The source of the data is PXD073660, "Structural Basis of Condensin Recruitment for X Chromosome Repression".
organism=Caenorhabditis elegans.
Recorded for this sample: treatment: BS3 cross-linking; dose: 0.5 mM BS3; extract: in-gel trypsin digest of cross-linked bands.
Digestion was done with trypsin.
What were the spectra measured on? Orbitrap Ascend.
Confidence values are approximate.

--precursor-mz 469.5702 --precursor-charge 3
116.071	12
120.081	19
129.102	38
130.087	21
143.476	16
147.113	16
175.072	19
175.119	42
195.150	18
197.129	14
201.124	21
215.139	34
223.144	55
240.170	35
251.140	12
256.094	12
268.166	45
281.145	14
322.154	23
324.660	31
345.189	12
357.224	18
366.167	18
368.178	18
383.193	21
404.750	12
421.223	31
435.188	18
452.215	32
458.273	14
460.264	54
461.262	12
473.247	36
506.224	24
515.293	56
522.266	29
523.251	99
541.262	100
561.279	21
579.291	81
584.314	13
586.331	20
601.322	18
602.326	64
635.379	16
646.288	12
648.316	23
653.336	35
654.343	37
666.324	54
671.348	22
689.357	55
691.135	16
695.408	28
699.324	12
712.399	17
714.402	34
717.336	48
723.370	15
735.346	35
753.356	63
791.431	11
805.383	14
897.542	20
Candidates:
1. (+26.02)-QIDSALSSGTVM(+15.99)R | 0.90
Calculated monoisotopic mass: 1405.6871 Da; Bonds covered: 10 of 12; From protein: Condensin complex subunit dpy-26 (dpy-26, G5EGE9); Position in protein: 121-133; Precursor neutral mass: 1405.689 Da; Order taken from the database: Q1-I2, S4-A5
Peak assignments: 175.072 -> SS internal | 175.119 -> y1+ | 201.124 -> LS internal | 240.170 -> a2+ | 251.140 -> b2-NH3+ | 268.166 -> b2+ | 281.145 -> y5-H2O++ | 322.154 -> y2+ | 324.660 -> y6-H2O++ | 357.224 -> y3-CH4SO+ | 366.167 -> b3-NH3+ | 368.178 -> y7-H2O++ | 383.193 -> b3+ | 421.223 -> y3+ | 452.215 -> b4-H2O+ | 458.273 -> y4-CH4SO+ | 515.293 -> y5-CH4SO+ | 522.266 -> y4+ | 523.251 -> b5-H2O+ | 541.262 -> b5+ | 561.279 -> y5-H2O+ | 579.291 -> y5+ | 602.326 -> y6-CH4SO+ | 648.316 -> y6-H2O+ | 654.343 -> b6+ | 666.324 -> y6+ | 689.357 -> y7-CH4SO+ | 723.370 -> b7-H2O+ | 735.346 -> y7-H2O+ | 753.356 -> y7+